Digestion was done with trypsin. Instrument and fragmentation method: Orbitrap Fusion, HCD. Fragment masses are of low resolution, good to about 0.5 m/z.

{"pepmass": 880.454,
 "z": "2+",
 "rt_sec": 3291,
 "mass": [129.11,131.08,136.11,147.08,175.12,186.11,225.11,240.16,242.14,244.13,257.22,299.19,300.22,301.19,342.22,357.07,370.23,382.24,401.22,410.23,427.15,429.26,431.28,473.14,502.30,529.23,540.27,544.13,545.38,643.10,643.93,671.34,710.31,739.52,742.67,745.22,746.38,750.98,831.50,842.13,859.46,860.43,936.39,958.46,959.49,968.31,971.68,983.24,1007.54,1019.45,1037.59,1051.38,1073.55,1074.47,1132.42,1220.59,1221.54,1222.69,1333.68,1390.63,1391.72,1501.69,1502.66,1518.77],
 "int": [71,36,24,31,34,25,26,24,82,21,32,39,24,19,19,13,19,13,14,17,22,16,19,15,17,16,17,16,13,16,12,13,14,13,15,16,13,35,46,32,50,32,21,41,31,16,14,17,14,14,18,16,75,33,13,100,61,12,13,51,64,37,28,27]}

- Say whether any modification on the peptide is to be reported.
  No.

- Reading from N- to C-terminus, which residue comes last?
  The residue is lysine (K).

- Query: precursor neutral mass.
  The neutral mass is 1758.893 Da, from (m/z − 1.00728) × 2.

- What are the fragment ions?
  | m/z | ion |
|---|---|
| 147.08 | y(1) +K |
| 431.28 | y(4) +NGI |
| 502.30 | y(5) +A |
| 859.46 | y(8) +NNE |
| 958.46 | y(9) +V |
| 1073.55 | y(10) +D |
| 1220.59 | y(11) +F |
| 1333.68 | y(12) +L |
| 1390.63 | y(13) +G |
| 1518.77 | y(14) +Q |
| 242.14 | b(2) +IQ |
| 370.23 | b(3) +Q |
| 427.15 | b(4) +G |
| 540.27 | b(5) +L |
| 129.11 | y(1)-H2O |
| 299.19 | y(3)-H2O |
| 1501.69 | y(14)-NH3 |
| 225.11 | b(2)-NH3 |
| 410.23 | b(4)-NH3 |
| 342.22 | a(3) |
| 860.43 | y(8)+i |
| 959.49 | y(9)+i |
| 1074.47 | y(10)+i |
| 1221.54 | y(11)+i |
| 1502.66 | y(14)-NH3+i |

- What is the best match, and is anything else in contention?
  IQQGLFDVNNEANGIK (prob. 99%)

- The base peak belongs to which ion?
  At m/z 1220.59: y(11), corresponding to the last 11 residues (FDVNNEANGIK), charge 1+.

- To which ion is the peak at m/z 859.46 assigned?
  Identity of m/z 859.46: y(8) - the last 8 residues (NNEANGIK), charge 1+.

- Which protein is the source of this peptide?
  MGC78967 protein (rab2b.S, Q6GR63), residues 171 to 186; it is shared, with other genes numbering 1.

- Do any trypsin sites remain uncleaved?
  None were missed.